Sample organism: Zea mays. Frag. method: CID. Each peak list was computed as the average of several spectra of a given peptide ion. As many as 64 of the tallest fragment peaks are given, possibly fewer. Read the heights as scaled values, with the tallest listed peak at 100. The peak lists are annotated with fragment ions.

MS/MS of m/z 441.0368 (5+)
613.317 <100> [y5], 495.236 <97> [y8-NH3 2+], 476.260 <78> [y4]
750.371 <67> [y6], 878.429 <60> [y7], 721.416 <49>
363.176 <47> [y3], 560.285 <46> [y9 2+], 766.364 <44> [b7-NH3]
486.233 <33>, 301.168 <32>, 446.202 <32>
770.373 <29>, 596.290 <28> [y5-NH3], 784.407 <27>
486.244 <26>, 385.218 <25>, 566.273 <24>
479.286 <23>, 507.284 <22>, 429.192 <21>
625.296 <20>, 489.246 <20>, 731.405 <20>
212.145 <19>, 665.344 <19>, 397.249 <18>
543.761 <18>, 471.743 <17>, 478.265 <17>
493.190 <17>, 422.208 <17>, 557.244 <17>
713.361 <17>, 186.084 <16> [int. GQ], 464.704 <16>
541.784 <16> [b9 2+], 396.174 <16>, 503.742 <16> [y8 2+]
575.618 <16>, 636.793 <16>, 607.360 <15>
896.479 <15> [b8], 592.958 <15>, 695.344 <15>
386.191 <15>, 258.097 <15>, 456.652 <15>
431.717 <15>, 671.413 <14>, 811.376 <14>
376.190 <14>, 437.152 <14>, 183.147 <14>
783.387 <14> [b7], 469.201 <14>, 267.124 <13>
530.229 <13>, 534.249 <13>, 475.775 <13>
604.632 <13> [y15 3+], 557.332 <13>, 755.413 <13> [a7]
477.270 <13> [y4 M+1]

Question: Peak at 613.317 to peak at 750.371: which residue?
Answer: The observed gap, 137.054, agrees with the residue mass of histidine (H), 137.059.

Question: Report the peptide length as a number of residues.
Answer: Its length is 18 residues.

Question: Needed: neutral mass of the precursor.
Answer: 2200.148 Da, from (m/z − 1.00728) × 5.

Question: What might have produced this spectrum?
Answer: LLYAHGQLWLQQHHIMGR
Probability: 0.99

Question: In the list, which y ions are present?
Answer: y3, y4, y5, y6, y7, y8, y9 and y15.